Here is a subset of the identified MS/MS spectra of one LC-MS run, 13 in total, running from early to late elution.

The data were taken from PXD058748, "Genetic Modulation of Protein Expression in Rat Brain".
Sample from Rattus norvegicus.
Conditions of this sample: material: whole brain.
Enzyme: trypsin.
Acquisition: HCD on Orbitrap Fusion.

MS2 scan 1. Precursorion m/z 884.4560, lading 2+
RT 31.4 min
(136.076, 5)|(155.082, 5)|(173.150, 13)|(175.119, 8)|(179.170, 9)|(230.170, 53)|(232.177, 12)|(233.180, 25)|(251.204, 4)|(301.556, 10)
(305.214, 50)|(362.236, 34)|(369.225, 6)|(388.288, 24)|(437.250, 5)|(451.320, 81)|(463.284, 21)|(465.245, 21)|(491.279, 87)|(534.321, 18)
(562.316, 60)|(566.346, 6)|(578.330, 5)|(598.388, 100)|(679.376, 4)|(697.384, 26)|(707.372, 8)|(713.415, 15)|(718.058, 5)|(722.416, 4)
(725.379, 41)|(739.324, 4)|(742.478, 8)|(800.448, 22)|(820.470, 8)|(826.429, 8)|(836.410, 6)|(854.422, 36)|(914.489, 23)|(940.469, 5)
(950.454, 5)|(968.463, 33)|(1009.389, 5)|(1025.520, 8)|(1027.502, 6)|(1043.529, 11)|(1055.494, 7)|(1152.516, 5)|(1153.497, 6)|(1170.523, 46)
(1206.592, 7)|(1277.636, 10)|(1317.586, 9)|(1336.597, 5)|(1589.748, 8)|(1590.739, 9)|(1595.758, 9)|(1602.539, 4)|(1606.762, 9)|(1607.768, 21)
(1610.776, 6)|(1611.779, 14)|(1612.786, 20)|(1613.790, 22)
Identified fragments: y1 +K[TMTpro] at 451.320, y2 +F at 598.388, y3 +D at 713.415, y4 +S at 800.448, y5 +N at 914.489, y6 +E at 1043.529, y7 +Y at 1206.592, y8 +A at 1277.636, b1 +[TMTpro]-G at 362.236, b2 +E at 491.279, b3 +A at 562.316, b4 +Y at 725.379, b5 +E at 854.422, b6 +N at 968.463, b7 +S at 1055.494, b8 +D at 1170.523, b9 +F at 1317.586, y6-H2O at 1025.520, b4-H2O at 707.372, b5-H2O at 836.410, b6-H2O at 950.454, b8-H2O at 1152.516, b8-NH3 at 1153.497, a2 at 463.284, a3 at 534.321, a4 at 697.384, a5 at 826.429, a6 at 940.469, a7 at 1027.502, Y immonium at 136.076, tag ion at 305.214
Top hit: [TMTpro]-GEAYENSDFK[TMTpro] (confidence 99%)
Error: +0.1 ppm
Bond coverage: 9 of 9
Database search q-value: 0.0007

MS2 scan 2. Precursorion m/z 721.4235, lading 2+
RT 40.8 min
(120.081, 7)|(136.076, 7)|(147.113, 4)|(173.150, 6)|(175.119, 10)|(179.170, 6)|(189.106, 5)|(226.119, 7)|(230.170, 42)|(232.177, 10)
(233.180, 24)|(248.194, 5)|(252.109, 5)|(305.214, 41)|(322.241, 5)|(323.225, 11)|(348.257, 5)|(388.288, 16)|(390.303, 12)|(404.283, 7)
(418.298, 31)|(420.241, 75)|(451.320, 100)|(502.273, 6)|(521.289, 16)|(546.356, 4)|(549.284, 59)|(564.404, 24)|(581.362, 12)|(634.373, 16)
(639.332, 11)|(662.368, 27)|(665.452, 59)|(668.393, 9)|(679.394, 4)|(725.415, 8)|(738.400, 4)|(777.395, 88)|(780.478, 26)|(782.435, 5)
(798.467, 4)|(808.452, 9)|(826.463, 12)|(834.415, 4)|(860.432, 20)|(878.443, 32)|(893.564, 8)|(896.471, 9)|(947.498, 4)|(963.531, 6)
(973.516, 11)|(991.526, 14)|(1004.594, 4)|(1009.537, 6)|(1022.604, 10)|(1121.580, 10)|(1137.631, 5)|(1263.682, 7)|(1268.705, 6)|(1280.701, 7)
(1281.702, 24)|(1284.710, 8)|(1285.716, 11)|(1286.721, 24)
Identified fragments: y1 +K[TMTpro] at 451.320, y2 +L at 564.404, y3 +T at 665.452, y4 +D at 780.478, y5 +I at 893.564, y6 +E at 1022.604, b1 +[TMTpro]-D at 420.241, b2 +E at 549.284, b3 +I at 662.368, b4 +D at 777.395, b5 +T at 878.443, b6 +L at 991.526, y6-H2O at 1004.594, b5-H2O at 860.432, b6-H2O at 973.516, a2 at 521.289, a3 at 634.373, a6 at 963.531, tag ion at 305.214
Top hit: [TMTpro]-DEIDTLK[TMTpro] (confidence 85%); or [TMTpro]-DELDTLK[TMTpro] (confidence 10%)
Error: +0.2 ppm
Bond coverage: 6 of 6

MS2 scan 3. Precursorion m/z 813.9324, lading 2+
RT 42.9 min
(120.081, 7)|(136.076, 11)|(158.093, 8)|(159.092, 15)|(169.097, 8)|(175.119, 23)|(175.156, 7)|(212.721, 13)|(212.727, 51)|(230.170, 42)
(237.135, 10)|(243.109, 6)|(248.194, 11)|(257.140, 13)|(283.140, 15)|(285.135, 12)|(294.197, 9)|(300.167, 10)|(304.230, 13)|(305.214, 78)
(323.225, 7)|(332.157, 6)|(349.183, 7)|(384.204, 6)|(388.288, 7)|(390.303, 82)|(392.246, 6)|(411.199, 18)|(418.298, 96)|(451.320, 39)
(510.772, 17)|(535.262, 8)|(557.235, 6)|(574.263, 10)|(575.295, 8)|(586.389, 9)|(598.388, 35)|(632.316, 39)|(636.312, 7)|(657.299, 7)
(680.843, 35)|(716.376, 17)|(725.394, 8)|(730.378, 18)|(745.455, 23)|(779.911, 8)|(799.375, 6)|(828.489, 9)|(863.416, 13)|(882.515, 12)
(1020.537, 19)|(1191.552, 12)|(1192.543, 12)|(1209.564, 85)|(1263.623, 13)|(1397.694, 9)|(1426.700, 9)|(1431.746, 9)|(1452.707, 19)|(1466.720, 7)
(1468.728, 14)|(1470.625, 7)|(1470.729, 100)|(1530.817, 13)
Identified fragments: y1 +R at 175.119, y3 +SS at 349.183, y4 +W at 535.262, y5 +T at 636.312, y6 +Y at 799.375, y10 at 1209.564, b1 +[TMTpro]-L at 418.298, b3 +PA at 586.389, b5 +NQ at 828.489, y1-NH3 at 158.093, y3-NH3 at 332.157, y10-H2O at 1191.552, y10-NH3 at 1192.543, a1 at 390.303, PAN internal at 283.140, PANQ internal at 411.199, PANQY internal at 574.263, Y immonium at 136.076, W immonium at 159.092, tag ion at 305.214
Top hit: [TMTpro]-LPANQYTWSSR (confidence 99%)
Error: +1.0 ppm
Bond coverage: 7 of 10
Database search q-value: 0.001

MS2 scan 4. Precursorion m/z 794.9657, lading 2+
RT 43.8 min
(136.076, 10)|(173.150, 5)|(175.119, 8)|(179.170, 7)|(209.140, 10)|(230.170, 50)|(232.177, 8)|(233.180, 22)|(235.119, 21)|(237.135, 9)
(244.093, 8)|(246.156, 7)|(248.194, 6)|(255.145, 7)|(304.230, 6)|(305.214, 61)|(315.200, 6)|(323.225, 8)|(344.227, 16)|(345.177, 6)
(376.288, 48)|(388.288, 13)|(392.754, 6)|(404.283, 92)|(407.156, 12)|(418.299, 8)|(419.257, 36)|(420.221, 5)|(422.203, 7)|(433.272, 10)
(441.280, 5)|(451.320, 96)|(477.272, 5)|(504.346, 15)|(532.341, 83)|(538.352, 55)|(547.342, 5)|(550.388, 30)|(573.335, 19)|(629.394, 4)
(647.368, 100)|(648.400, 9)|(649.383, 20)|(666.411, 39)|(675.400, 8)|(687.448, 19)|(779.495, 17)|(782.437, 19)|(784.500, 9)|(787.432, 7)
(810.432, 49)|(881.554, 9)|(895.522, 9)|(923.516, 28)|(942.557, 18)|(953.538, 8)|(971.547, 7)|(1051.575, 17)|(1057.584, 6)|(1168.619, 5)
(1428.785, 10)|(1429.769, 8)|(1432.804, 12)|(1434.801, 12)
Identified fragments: y1 +K[TMTpro] at 451.320, y2 +S at 538.352, y3 +Q at 666.411, y4 +I at 779.495, y5 +Y at 942.557, y6 +D at 1057.584, b1 +[TMTpro]-V at 404.283, b2 +Q at 532.341, b3 +D at 647.368, b4 +Y at 810.432, b5 +I at 923.516, b6 +Q at 1051.575, y3-H2O at 648.400, y3-NH3 at 649.383, y7-NH3 at 1168.619, a1 at 376.288, a2 at 504.346, a4 at 782.437, a5 at 895.522, QD internal at 244.093, QDY internal at 407.156, Y immonium at 136.076, tag ion at 305.214
Top hit: [TMTpro]-VQDYIQSK[TMTpro] (confidence 99%)
Error: +3.2 ppm
Bond coverage: 7 of 7
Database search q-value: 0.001

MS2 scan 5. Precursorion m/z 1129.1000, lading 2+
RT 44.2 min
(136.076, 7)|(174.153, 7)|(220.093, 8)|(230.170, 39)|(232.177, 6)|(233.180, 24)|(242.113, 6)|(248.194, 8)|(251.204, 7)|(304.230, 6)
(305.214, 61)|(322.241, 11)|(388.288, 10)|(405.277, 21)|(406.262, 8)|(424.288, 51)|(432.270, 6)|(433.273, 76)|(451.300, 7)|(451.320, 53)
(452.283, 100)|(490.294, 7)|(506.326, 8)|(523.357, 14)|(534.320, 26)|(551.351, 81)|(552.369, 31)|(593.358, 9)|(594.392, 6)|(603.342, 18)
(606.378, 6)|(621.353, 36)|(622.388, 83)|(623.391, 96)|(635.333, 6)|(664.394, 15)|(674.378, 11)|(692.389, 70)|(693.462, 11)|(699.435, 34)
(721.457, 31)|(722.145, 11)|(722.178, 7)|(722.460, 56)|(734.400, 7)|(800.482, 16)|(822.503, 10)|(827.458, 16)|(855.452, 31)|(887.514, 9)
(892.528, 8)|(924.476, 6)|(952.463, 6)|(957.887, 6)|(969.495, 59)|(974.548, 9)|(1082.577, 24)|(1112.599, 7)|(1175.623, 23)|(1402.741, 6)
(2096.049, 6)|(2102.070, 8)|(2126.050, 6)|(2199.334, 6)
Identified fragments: y1 +K[TMTpro] at 451.320, y2 +T at 552.369, y3 +F at 699.435, y4 +T at 800.482, y5 +S at 887.514, y6 +S at 974.548, y8 +SN at 1175.623, y10 +NI at 1402.741, b1 +[TMTpro]-Q at 433.273, b2 +T at 534.320, b3 +S at 621.353, b4 +A at 692.389, b5 +Y at 855.452, b6 +N at 969.495, b7 +I at 1082.577, b3-H2O at 603.342, b4-H2O at 674.378, b6-NH3 at 952.463, a1 at 405.277, a2 at 506.326, a3 at 593.358, a4 at 664.394, a5 at 827.458, Y immonium at 136.076, tag ion at 305.214
Top hit: [TMTpro]-QTSAYNISNSSTFTK[TMTpro] (confidence 99%)
Error: -1.3 ppm
Bond coverage: 13 of 14
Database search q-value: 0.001

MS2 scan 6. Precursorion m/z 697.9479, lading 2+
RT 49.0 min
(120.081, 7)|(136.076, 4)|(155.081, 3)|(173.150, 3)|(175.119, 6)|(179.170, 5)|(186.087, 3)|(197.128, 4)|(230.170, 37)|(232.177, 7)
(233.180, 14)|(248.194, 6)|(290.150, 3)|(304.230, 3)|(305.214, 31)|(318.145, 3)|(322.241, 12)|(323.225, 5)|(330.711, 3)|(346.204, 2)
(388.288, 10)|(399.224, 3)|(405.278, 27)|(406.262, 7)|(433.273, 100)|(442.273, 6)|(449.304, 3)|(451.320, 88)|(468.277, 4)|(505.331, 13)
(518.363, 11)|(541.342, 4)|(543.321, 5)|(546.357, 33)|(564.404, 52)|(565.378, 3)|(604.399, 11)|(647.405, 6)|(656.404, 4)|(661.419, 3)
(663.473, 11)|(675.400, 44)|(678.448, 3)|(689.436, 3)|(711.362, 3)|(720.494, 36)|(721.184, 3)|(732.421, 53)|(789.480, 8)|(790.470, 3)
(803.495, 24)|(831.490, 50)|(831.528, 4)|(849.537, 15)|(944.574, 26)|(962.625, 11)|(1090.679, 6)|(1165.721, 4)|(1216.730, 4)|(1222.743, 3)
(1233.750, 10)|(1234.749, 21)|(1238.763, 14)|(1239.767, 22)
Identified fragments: y1 +K[TMTpro] at 451.320, y2 +L at 564.404, y3 +V at 663.473, y4 +G at 720.494, y5 +E at 849.537, y6 +L at 962.625, b1 +[TMTpro]-Q at 433.273, b2 +L at 546.357, b3 +E at 675.400, b4 +G at 732.421, b5 +V at 831.490, b6 +L at 944.574, y5-H2O at 831.528, a1 at 405.278, a2 at 518.363, a3 at 647.405, a5 at 803.495, parent-NH3 2+ at 689.436, LEGV internal at 399.224, tag ion at 305.214
Top hit: [TMTpro]-QLEGVLK[TMTpro] (confidence 99%)
Error: +1.6 ppm
Bond coverage: 6 of 6
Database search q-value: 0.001

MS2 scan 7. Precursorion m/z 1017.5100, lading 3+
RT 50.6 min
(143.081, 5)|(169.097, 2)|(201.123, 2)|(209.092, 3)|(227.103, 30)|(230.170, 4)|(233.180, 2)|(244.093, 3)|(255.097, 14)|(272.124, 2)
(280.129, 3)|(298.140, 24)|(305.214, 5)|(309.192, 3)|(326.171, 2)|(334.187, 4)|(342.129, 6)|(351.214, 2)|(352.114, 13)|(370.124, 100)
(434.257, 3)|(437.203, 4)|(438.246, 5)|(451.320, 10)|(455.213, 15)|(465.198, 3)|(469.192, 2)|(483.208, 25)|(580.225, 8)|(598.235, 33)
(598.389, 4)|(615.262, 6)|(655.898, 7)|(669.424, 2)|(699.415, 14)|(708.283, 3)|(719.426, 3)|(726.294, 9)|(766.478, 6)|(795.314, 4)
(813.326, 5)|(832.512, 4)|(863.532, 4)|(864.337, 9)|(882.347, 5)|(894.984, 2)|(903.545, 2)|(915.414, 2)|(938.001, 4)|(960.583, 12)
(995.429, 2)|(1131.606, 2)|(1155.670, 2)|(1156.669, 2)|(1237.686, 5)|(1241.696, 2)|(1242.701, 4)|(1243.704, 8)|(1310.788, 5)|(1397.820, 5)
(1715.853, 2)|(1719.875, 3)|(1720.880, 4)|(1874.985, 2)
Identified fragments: y1 +K[TMTpro] at 451.320, y2 +F at 598.389, y3 +A at 669.424, y4 +P at 766.478, y5 +P at 863.532, y6 +P at 960.583, y9 +PPR at 1310.788, y9 2+ at 655.898, y10 +S at 1397.820, y10 2+ at 699.415, y15 at 1874.985, y15 2+ at 938.001, b2-CH4SO at 255.097, b3-CH4SO at 370.124, b4-CH4SO at 483.208, b5-CH4SO at 598.235, b6-CH4SO at 726.294, b7-CH4SO at 813.326, tag ion at 305.214
Top hit: [Acetyl]-M[Oxidation]EDIDQSSLVSSSTDSPPRPPPAFK[TMTpro] (confidence 90%)
Error: +6.8 ppm
Bond coverage: 9 of 24
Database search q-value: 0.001

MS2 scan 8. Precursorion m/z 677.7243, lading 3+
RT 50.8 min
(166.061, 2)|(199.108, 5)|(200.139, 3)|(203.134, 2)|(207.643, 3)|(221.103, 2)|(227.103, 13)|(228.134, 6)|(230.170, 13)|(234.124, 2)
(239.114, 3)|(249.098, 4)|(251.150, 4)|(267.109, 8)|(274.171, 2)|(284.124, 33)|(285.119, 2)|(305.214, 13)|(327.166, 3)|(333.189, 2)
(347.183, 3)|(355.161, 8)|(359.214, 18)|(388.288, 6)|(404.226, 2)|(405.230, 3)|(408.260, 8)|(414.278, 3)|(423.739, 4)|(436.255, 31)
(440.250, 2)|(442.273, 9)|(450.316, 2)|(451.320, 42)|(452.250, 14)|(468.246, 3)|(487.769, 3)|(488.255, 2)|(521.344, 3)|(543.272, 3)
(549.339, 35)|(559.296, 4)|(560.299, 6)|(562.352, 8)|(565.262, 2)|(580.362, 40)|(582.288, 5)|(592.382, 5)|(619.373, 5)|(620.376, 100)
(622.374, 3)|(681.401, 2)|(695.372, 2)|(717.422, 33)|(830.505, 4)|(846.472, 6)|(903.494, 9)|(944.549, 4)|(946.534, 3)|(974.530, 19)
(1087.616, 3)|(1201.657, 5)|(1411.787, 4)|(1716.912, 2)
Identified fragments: y1 +K[TMTpro] at 451.320, y2 +E at 580.362, y3 2+ +H at 359.214, y4 +I at 830.505, y5 +N at 944.549, y10 at 1411.787, b1 +[TMTpro]-M at 436.255, b2 +L at 549.339, b3 +A at 620.376, b4 +P at 717.422, b5 +E at 846.472, b6 +G at 903.494, b7 +A at 974.530, b8 +L at 1087.616, b9 +N at 1201.657, y2-H2O at 562.352, a1 at 408.260, a2 at 521.344, a3 at 592.382, a7 at 946.534, PE-CO internal at 199.108, LN-CO internal at 200.139, PE internal at 227.103, LN internal at 228.134, HE-CO internal at 239.114, HE-H2O internal at 249.098, IH internal at 251.150, HE internal at 267.109, PEG internal at 284.124, APEG internal at 355.161, PEGAL internal at 468.246, PEGALN internal at 582.288, tag ion at 305.214
Top hit: [TMTpro]-MLAPEGALNIHEK[TMTpro] (confidence 99%)
Error: +1.5 ppm
Bond coverage: 12 of 12
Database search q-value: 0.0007

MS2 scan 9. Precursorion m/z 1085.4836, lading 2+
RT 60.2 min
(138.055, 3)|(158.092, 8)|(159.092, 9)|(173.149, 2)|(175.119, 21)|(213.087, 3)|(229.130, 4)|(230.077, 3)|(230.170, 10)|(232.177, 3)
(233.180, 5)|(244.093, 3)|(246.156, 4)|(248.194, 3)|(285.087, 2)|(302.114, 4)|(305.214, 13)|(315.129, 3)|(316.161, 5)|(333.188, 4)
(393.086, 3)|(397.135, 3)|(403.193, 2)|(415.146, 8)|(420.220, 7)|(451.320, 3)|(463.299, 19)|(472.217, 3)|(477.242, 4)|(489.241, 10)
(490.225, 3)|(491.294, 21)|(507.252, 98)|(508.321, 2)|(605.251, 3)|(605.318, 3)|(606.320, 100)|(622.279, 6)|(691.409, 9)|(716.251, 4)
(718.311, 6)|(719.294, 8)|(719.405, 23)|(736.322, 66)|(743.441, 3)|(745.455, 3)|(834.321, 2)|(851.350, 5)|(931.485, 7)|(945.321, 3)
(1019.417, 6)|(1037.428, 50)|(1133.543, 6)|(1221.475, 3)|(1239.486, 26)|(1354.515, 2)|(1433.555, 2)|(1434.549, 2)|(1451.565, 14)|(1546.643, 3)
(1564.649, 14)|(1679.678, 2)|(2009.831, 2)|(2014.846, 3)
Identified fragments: y1 +R at 175.119, y2 +A at 246.156, y3 +S at 333.188, y4 +S at 420.220, y5 +S at 507.252, y6 +D at 622.279, y7 +N at 736.322, y8 +D at 851.350, y9 +W at 1037.428, y11 +SD at 1239.486, y12 +D at 1354.515, y13 +P at 1451.565, y14 +L at 1564.649, y15 +D at 1679.678, b1 +[TMTpro]-W at 491.294, b2 +D at 606.320, b3 +L at 719.405, b5 +PD at 931.485, b7 +SD at 1133.543, y1-NH3 at 158.092, y2-NH3 at 229.130, y3-NH3 at 316.161, y4-NH3 at 403.193, y5-H2O at 489.241, y5-NH3 at 490.225, y6-NH3 at 605.251, y7-H2O at 718.311, y7-NH3 at 719.294, y8-NH3 at 834.321, y9-H2O at 1019.417, y11-H2O at 1221.475, y13-H2O at 1433.555, y13-NH3 at 1434.549, y14-H2O at 1546.643, a1 at 463.299, a3 at 691.409, PD internal at 213.087, DN internal at 230.077, DW internal at 302.114, PDSD internal at 415.146, PDSDWD internal at 716.251, W immonium at 159.092, tag ion at 305.214
Top hit: [TMTpro]-WDLPDSDWDNDSSSAR (confidence 99%)
Error: -2.1 ppm
Bond coverage: 14 of 15
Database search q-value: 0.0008

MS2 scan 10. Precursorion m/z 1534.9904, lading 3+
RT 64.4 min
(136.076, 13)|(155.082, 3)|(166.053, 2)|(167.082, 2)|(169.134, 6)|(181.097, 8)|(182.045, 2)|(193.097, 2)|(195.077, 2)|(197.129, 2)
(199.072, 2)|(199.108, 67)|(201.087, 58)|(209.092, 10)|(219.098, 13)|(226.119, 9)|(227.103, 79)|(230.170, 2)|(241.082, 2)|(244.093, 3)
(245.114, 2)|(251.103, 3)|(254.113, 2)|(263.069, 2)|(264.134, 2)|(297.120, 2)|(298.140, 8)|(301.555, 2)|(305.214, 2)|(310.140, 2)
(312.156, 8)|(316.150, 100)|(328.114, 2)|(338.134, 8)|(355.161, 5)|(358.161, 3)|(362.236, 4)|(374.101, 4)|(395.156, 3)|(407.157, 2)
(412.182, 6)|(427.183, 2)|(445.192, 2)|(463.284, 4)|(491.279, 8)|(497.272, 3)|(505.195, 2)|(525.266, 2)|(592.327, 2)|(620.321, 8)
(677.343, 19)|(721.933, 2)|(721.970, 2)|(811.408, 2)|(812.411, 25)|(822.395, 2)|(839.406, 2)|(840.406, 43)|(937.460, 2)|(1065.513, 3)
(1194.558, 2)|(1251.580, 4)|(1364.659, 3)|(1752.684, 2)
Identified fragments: y2 +EA at 219.098, y3 +P at 316.150, y4 +E at 445.192, b1 +[TMTpro]-G at 362.236, b2 +E at 491.279, b3 +E at 620.321, b4 +G at 677.343, b5 +Y at 840.406, b6 +P at 937.460, b7 +Q at 1065.513, b8 +E at 1194.558, b9 +G at 1251.580, b10 +I at 1364.659, y2-H2O at 201.087, y3-H2O at 298.140, y4-H2O at 427.183, b5-H2O at 822.395, a2 at 463.284, a3 at 592.327, a5 at 812.411, PV-CO internal at 169.134, PV internal at 197.129, EP-CO internal at 199.108, EP-H2O internal at 209.092, PQ internal at 226.119, EP internal at 227.103, QD internal at 244.093, DM[Oxidation] internal at 263.069, PVD internal at 312.156, PQE internal at 355.161, LED internal at 358.161, YQD internal at 407.157, PQEG internal at 412.182, LEDM[Oxidation] internal at 505.195, PQEGI internal at 525.266, Y immonium at 136.076, tag ion at 305.214
Top hit: [TMTpro]-GEEGYPQEGILEDM[Oxidation]PVDPSSEAYEM[Oxidation]PSEEGYQDYEPEA (confidence 90%)
Error: +5.9 ppm
Bond coverage: 13 of 37
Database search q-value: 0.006

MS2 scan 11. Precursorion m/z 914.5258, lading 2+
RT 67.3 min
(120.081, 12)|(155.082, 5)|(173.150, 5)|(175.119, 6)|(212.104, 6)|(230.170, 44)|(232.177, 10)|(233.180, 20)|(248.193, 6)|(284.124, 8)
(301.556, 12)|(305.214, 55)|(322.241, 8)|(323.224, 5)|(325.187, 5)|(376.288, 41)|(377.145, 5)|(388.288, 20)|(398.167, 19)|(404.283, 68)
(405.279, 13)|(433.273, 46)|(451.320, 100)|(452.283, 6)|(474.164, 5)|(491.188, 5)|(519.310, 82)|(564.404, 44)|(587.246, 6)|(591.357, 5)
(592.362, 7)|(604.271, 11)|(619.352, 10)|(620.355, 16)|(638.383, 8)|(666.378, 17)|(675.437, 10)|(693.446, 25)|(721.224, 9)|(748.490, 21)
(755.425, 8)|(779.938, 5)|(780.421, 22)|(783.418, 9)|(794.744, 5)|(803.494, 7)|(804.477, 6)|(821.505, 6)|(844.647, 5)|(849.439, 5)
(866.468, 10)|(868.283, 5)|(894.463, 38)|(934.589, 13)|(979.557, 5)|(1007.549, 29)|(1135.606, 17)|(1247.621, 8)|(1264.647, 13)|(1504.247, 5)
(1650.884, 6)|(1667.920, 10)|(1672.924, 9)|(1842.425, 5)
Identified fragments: y1 +K[TMTpro] at 451.320, y2 +L at 564.404, y3 +E at 693.446, y4 +Q at 821.505, y5 +L at 934.589, b1 +[TMTpro]-V at 404.283, b2 +D at 519.310, b3 +F at 666.378, b4 +N at 780.421, b5 +N at 894.463, b6 +L at 1007.549, b7 +Q at 1135.606, b8 +E at 1264.647, y3-H2O at 675.437, y4-H2O at 803.494, y4-NH3 at 804.477, b8-NH3 at 1247.621, a1 at 376.288, a3 at 638.383, a5 at 866.468, a6 at 979.557, DFN internal at 377.145, DFNN internal at 491.188, F immonium at 120.081, tag ion at 305.214
Top hit: [TMTpro]-VDFNNLQELK[TMTpro] (confidence 99%)
Error: -0.9 ppm
Bond coverage: 9 of 9
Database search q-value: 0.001

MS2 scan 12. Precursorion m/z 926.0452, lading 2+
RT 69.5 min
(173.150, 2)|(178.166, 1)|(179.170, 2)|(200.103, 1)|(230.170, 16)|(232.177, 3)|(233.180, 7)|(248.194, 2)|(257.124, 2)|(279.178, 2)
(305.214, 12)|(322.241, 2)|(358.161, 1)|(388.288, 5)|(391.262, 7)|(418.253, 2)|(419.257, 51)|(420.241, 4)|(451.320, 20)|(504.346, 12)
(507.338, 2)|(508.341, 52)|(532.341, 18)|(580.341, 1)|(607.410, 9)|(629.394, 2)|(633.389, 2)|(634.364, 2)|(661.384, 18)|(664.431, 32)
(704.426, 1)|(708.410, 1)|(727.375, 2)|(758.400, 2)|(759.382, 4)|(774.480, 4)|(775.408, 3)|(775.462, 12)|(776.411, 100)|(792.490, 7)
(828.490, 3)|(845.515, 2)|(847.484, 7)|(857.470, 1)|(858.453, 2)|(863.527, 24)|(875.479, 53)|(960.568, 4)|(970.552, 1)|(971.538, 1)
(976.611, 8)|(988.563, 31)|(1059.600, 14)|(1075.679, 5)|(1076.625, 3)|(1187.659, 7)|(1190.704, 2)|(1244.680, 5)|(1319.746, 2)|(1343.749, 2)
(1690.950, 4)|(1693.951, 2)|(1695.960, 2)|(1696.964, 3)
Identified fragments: y1 +K[TMTpro] at 451.320, y2 +G at 508.341, y3 +V at 607.410, y4 +G at 664.431, y5 +Q at 792.490, y6 +A at 863.527, y7 +I at 976.611, y8 +V at 1075.679, y9 +D at 1190.704, y10 +E at 1319.746, b1 +[TMTpro]-N at 419.257, b2 +I at 532.341, b3 +E at 661.384, b4 +D at 776.411, b5 +V at 875.479, b6 +I at 988.563, b7 +A at 1059.600, b8 +Q at 1187.659, b9 +G at 1244.680, b10 +V at 1343.749, y5-NH3 at 775.462, y11-NH3 2+ at 708.410, b4-H2O at 758.400, b4-NH3 at 759.382, b5-H2O at 857.470, b5-NH3 at 858.453, b6-H2O at 970.552, b6-NH3 at 971.538, a1 at 391.262, a2 at 504.346, a3 at 633.389, a5 at 847.484, a6 at 960.568, AQ internal at 200.103, AQG internal at 257.124, IED internal at 358.161, tag ion at 305.214
Top hit: [TMTpro]-NIEDVIAQGVGK[TMTpro] (confidence 99%)
Error: -0.0 ppm
Bond coverage: 11 of 11
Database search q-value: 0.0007

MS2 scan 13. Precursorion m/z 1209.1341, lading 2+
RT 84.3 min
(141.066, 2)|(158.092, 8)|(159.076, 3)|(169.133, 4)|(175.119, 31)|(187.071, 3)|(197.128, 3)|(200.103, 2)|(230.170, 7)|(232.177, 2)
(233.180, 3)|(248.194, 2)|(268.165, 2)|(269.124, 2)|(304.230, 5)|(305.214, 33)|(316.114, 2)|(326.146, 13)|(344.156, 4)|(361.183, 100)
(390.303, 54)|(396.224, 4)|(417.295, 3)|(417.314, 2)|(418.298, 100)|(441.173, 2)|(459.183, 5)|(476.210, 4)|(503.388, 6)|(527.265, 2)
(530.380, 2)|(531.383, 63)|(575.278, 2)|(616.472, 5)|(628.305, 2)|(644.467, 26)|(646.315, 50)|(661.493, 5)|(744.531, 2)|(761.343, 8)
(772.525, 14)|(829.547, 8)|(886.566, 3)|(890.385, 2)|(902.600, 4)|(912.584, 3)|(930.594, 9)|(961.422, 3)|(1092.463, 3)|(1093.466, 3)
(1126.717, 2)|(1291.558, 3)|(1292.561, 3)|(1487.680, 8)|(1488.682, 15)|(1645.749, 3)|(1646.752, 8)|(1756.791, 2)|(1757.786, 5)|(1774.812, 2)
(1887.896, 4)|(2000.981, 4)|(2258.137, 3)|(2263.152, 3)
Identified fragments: y1 +R at 175.119, y3 +GE at 361.183, y4 +D at 476.210, y5 +V at 575.278, y6 +A at 646.315, y7 +D at 761.343, y8 +E at 890.385, y9 +A at 961.422, y10 +M at 1092.463, y12 +AQ at 1291.558, y14 +PV at 1487.680, y16 +GT at 1645.749, b1 +[TMTpro]-I at 418.298, b2 +L at 531.383, b3 +L at 644.467, b4 +Q at 772.525, b5 +G at 829.547, b6 +T at 930.594, b8 +PV at 1126.717, y1-NH3 at 158.092, y3-NH3 at 344.156, y4-NH3 at 459.183, y6-H2O at 628.305, y17-NH3 at 1756.791, b6-H2O at 912.584, a1 at 390.303, a2 at 503.388, a3 at 616.472, a4 at 744.531, a6 at 902.600, GT-H2O internal at 141.066, GT internal at 159.076, PV-CO internal at 169.133, DA internal at 187.071, PV internal at 197.128, AQ internal at 200.103, PVA internal at 268.165, AED internal at 316.114, PVAQ internal at 396.224, PVAQM internal at 527.265, tag ion at 305.214, y10 isotope at 1093.466, y12 isotope at 1292.561, y17-NH3 isotope at 1757.786
Top hit: [TMTpro]-ILLQGTPVAQMAEDAVDGER (confidence 99%)
Error: -2.3 ppm
Bond coverage: 16 of 19
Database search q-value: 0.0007